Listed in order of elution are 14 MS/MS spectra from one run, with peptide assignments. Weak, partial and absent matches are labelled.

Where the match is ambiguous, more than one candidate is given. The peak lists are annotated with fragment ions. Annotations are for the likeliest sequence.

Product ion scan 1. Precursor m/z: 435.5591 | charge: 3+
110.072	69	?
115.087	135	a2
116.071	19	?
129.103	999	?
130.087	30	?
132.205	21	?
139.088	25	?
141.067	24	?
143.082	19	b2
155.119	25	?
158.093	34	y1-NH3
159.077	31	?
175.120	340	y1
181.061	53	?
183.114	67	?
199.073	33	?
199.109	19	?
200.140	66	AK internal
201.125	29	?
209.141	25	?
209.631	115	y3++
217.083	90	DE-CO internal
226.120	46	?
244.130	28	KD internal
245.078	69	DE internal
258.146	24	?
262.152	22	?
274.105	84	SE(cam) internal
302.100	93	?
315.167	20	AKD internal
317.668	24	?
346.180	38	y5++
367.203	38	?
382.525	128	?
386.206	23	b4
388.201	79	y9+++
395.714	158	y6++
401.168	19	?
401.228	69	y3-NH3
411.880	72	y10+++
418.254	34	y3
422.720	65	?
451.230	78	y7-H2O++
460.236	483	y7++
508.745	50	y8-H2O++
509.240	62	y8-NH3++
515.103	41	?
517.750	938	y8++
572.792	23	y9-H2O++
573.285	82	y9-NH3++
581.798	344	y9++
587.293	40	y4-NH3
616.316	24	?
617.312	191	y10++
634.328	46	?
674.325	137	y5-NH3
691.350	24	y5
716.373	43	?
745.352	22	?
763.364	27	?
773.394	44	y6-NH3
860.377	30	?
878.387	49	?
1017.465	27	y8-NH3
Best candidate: AAKDEVSE(cam)SRR
Confidence: 75%

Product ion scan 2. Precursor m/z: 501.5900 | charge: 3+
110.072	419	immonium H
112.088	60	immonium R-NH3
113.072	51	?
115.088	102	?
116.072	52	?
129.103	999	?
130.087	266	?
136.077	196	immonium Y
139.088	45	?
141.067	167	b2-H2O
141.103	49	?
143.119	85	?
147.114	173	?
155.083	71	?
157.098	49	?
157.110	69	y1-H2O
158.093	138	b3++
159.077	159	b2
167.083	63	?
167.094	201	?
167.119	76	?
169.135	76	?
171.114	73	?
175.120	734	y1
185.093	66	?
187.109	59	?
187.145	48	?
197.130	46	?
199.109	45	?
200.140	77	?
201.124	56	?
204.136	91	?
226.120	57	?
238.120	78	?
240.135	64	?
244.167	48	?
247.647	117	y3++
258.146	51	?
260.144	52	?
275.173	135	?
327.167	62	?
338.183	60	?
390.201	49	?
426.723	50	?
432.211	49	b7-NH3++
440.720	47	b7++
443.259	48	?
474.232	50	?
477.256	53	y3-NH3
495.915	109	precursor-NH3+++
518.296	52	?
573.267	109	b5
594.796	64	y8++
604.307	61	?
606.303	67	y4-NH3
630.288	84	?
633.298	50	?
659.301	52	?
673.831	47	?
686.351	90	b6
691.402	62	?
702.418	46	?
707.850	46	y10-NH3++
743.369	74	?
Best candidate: ASREEIH(cam)EYRR
Confidence: 30%
Not ruled out: ASRE(cam)EIHEYRR, probability 20%; ASREE(cam)IHEYRR, probability 20%
The fragments leave the site open.

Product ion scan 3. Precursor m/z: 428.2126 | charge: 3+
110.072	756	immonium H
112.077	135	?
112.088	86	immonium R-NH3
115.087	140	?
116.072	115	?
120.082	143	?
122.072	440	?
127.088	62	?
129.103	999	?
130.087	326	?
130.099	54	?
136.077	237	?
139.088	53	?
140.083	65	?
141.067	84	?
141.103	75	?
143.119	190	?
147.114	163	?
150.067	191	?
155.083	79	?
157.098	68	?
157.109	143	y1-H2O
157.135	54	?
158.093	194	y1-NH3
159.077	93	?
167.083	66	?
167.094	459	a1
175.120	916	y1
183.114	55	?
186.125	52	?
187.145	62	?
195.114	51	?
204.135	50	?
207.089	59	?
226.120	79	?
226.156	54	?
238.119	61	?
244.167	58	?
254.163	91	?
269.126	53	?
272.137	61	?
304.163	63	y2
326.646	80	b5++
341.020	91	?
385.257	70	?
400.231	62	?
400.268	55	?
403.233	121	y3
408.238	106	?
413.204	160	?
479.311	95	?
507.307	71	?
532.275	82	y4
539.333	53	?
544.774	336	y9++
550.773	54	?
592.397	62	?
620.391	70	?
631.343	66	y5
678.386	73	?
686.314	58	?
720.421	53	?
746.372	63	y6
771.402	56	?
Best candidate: (cam)-HGERDVEVER
Confidence: 40%
Not ruled out: H(cam)GERDVEVER, probability 20%; HGE(cam)RDVEVER, probability 10%
The fragments leave the site open.

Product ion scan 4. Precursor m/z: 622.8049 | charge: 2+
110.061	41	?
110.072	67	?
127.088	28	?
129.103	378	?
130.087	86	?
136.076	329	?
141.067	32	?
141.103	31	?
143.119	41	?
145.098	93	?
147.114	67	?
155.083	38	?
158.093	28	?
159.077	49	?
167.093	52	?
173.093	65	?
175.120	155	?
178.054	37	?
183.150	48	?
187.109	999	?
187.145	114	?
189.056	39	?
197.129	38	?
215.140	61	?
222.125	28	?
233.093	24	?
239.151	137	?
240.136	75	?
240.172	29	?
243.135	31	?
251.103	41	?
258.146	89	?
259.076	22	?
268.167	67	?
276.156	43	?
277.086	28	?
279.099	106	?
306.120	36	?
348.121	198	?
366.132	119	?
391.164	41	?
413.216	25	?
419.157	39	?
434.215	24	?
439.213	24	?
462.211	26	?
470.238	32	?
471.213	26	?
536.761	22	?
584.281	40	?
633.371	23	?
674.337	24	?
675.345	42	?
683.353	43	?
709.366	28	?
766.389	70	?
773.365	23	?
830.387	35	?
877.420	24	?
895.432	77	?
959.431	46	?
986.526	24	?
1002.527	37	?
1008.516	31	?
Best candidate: unassigned

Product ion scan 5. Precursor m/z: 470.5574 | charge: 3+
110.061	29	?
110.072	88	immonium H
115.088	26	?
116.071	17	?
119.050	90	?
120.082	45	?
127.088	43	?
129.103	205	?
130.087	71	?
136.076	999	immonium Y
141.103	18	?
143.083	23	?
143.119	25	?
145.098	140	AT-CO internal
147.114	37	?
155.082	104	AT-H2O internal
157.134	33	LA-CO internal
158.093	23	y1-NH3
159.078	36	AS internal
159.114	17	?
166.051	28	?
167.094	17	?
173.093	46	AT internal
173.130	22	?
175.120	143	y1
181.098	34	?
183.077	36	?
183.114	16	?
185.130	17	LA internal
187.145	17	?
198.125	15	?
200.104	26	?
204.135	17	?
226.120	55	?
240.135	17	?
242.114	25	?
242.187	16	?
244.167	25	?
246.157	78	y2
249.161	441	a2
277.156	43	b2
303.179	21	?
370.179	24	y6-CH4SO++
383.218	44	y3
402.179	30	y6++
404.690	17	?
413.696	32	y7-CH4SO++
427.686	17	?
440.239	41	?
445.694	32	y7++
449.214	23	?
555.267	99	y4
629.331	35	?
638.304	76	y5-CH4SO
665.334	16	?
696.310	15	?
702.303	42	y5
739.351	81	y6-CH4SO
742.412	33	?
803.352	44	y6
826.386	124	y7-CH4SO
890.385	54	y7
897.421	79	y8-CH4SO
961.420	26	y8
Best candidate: YLATASTM(ox)D(cam)HAR
Confidence: 40%
Not ruled out: YLATASTM(ox)DH(cam)AR, probability 35%
The fragments leave the site open.

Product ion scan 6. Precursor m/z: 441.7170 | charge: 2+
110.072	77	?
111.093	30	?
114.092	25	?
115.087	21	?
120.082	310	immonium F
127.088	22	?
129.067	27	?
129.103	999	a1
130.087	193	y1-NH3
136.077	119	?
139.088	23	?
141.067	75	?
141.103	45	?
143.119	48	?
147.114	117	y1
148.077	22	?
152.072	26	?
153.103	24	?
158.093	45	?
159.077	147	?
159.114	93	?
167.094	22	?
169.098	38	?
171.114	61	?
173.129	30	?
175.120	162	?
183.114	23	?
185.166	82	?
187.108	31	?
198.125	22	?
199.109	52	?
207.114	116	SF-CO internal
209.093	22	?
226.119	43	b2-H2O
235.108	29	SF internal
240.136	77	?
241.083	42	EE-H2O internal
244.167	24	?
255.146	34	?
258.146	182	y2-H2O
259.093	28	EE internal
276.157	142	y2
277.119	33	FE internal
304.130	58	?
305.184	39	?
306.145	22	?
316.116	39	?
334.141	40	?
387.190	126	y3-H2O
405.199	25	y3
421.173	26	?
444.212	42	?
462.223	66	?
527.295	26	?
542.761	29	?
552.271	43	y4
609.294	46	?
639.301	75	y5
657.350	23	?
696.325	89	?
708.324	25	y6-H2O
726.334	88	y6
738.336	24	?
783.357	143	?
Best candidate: (cam)-VSSFEEK
Confidence: 50%
Not ruled out: VSSFE(cam)EK, probability 25%
The fragments leave the site open.

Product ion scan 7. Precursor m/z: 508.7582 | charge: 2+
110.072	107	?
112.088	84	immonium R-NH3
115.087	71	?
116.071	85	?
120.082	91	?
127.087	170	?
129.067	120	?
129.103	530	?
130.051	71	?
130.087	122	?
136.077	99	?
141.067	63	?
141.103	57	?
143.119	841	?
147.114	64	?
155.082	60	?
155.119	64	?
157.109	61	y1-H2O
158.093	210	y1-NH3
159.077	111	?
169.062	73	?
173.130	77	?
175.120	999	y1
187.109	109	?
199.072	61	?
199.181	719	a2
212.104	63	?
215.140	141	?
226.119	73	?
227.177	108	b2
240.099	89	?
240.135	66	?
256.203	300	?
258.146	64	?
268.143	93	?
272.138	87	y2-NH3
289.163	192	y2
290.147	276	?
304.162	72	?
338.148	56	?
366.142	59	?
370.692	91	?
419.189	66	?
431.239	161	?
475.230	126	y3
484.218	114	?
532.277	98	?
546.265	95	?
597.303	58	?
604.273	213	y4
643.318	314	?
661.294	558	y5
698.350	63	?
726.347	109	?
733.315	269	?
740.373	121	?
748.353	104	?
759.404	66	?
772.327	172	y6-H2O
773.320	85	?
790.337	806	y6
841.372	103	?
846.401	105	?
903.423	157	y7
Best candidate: LLEGEE(cam)NR
Confidence: 70%

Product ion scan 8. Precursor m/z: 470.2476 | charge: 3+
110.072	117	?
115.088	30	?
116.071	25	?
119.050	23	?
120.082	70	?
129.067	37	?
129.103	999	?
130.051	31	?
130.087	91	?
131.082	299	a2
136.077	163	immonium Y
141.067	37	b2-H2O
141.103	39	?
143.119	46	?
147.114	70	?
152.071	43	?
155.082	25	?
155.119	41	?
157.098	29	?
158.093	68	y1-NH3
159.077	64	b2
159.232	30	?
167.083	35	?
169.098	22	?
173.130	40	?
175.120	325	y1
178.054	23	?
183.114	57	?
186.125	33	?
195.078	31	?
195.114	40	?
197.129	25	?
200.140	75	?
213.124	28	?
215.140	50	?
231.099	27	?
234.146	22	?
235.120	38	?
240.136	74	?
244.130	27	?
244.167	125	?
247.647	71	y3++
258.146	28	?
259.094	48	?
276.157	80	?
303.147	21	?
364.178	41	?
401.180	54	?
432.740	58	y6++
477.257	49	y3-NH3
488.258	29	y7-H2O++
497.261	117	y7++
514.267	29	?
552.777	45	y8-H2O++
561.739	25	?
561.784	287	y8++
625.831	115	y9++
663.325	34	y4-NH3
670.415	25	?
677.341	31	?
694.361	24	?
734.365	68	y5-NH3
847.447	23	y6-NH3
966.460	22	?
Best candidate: SAKEEIAE(cam)YRR
Confidence: 75%

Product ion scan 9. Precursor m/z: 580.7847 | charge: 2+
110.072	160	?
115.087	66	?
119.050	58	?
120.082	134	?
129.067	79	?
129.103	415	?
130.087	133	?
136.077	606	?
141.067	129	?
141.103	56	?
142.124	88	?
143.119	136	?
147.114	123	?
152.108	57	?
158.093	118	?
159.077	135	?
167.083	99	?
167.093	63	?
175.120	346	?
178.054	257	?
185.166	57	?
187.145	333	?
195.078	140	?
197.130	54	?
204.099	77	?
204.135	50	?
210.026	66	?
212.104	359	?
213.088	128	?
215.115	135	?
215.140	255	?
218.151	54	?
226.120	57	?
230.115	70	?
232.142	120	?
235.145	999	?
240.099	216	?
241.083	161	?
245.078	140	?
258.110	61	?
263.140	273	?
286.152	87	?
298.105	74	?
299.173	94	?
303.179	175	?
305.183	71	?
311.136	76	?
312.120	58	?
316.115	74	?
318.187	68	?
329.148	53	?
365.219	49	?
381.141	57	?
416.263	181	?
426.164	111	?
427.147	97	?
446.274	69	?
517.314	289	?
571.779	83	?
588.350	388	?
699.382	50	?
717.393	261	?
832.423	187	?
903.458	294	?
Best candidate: unidentified

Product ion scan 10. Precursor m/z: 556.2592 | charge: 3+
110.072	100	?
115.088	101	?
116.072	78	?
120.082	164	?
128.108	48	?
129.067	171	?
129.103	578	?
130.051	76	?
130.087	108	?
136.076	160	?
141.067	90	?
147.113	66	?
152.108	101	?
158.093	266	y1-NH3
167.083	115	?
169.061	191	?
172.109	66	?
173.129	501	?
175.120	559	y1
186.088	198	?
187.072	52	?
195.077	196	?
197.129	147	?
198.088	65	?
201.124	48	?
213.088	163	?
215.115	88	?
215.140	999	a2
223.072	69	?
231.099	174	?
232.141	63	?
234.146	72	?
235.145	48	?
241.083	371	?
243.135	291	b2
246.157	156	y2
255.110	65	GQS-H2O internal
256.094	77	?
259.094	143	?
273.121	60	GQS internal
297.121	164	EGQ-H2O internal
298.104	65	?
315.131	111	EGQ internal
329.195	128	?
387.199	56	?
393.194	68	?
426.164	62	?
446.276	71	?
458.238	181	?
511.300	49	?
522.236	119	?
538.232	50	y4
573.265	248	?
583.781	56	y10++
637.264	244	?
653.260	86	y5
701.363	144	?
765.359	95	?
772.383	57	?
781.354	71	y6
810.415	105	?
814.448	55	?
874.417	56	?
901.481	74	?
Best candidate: LEEEGQSLKDEM(diox)AR
Confidence: 85%
Precursor error: +2.5 ppm | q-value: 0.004 | Protein's organism: Homo sapiens

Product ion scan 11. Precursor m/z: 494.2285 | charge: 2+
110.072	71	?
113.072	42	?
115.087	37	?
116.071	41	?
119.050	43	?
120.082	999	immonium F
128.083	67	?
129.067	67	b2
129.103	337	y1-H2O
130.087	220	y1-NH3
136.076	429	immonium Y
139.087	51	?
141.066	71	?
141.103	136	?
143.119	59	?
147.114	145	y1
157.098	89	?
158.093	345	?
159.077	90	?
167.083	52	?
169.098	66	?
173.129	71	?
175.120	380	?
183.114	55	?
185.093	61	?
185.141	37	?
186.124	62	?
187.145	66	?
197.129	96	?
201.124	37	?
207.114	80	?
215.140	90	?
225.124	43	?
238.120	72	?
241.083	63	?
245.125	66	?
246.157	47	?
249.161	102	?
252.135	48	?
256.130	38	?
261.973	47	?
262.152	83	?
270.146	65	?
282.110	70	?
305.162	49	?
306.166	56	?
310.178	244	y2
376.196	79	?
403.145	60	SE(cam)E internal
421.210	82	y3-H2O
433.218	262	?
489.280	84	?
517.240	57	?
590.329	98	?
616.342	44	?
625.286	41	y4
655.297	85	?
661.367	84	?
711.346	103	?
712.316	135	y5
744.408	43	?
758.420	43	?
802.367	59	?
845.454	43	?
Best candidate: GAFSE(cam)EYK
Confidence: 60%
Not ruled out: GAFSEE(cam)YK, probability 10%
The fragments leave the site open.

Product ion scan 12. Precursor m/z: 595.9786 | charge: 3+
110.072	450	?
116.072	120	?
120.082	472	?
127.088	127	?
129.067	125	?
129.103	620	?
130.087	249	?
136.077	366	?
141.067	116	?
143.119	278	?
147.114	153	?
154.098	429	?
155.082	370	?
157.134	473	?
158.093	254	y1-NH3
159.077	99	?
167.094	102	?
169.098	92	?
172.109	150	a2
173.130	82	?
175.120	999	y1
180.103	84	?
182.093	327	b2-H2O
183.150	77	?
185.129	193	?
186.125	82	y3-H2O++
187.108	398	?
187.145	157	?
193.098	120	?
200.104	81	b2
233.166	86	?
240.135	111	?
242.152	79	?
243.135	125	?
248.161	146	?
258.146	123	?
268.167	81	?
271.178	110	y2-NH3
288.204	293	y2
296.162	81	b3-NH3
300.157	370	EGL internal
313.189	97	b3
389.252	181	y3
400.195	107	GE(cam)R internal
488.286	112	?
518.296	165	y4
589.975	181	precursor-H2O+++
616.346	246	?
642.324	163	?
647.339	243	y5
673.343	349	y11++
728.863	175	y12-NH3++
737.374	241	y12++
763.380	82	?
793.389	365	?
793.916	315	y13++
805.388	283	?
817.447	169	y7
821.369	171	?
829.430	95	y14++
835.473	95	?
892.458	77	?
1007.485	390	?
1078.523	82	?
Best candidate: QALQGE(cam)REGLEETLR
Confidence: 35%
Not ruled out: QALQGERE(cam)GLEETLR, probability 35%
The fragments leave the site open.

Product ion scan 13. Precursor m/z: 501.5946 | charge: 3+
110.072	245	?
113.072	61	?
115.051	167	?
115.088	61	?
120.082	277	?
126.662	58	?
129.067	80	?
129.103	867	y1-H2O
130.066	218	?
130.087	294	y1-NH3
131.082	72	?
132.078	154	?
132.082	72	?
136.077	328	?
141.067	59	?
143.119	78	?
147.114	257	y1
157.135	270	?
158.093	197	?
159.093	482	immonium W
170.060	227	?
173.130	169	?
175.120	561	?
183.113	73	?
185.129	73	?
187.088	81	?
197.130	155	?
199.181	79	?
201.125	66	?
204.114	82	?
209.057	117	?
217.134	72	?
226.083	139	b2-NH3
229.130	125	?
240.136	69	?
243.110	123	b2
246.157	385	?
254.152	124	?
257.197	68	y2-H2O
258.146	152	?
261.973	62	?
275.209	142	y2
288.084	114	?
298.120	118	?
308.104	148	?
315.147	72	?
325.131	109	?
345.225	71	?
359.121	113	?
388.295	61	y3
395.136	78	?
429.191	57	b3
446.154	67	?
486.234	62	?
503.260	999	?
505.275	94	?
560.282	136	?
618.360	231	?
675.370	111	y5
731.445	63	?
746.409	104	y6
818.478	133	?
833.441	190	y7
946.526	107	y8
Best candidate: NQWQLSAD(cam)DLKK
Confidence: 35%
Not ruled out: NQWQLSADD(cam)LKK, probability 35%
The fragments leave the site open.

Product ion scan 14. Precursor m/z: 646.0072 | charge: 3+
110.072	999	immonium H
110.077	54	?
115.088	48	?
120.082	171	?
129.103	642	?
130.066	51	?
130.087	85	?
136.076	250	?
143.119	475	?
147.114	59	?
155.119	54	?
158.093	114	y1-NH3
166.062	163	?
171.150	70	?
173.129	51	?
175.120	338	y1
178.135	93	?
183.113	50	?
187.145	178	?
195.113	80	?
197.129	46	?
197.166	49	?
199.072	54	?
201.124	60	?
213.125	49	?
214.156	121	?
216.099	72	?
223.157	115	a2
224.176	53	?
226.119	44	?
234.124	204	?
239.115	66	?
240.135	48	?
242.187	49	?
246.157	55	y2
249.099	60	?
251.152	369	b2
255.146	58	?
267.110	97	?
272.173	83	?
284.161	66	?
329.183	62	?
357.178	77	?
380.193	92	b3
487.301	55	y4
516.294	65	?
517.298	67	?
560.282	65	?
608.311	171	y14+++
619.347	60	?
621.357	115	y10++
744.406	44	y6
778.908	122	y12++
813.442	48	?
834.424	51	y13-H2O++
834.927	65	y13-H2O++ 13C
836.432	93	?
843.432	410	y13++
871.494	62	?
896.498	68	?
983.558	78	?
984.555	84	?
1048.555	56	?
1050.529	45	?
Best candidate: IHEE(cam)EVRELQEQLAR
Confidence: 35%
Not ruled out: IHEEE(cam)VRELQEQLAR, probability 35%
The fragments leave the site open.

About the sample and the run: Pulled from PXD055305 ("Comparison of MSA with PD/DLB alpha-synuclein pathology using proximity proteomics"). Sample origin: Homo sapiens. The study compares alpha-synuclein interactomes in post-mortem brain from multiple system atrophy and Parkinson's disease/dementia with Lewy bodies. It uses in-situ proximity labelling (biotinylation by antibody recognition, BAR) with antibodies against phosphorylated serine 129 alpha-synuclein (aggregates) or total alpha-synuclein, plus an antibody-omission control, on pooled forebrain (caudate/putamen) and midbrain sections. The sample: material: post-mortem brain sections (striatum and midbrain, pooled); extract: streptavidin bead capture of BAR-biotinylated proteins. Enzyme: trypsin. Instrument and fragmentation method: Orbitrap Fusion, HCD.